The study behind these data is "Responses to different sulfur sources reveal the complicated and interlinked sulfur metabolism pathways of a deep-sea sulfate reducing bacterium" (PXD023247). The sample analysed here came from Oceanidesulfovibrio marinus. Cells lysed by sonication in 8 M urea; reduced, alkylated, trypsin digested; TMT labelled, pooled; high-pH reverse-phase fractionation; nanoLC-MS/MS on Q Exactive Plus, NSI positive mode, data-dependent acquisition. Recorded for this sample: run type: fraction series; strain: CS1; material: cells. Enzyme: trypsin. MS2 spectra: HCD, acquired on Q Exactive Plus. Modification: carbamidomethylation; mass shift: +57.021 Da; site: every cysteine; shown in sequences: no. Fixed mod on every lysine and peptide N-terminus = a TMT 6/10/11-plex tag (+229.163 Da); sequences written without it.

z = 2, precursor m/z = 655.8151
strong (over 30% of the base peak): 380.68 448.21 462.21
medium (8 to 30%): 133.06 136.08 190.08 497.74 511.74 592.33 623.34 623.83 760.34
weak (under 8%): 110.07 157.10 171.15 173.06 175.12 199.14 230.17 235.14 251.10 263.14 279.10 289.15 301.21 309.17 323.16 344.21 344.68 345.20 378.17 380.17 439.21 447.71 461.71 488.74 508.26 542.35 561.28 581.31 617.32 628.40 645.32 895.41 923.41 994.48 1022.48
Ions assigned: 380.68 -> b4++; 462.21 -> b5++; 511.74 -> b6++; 760.34 -> b4; 133.06 -> y1; 190.08 -> y2; 136.08 -> immonium Y; 923.41 -> b5; 289.15 -> y3; 173.06 -> y2-NH3; 345.20 -> b1; 1022.48 -> b6; 645.32 -> b3; 230.17 -> tag ion; 235.14 -> YV-CO internal; 508.26 -> b2; 279.10 -> DY internal; 171.15 -> VV-CO internal; 199.14 -> VV internal; 110.07 -> immonium H; 263.14 -> YV internal; 994.48 -> a6; 895.41 -> a5; 157.10 -> VG internal; 251.10 -> DY-CO internal; 561.28 -> b7++; 378.17 -> DYV internal; 617.32 -> a3
Possible sequences:
- DYHDYVVGN, probability 99%
PTMs: only the fixed ones
Chemical formula: C56[13C]4H84N13[15N]O19
Monoisotopic mass: 1309.6142 Da
Mass error: +1.1 ppm
Neutral mass: 1309.616 Da
Peptide ends: one end was not made by the enzyme
Residues the ladder does not order: none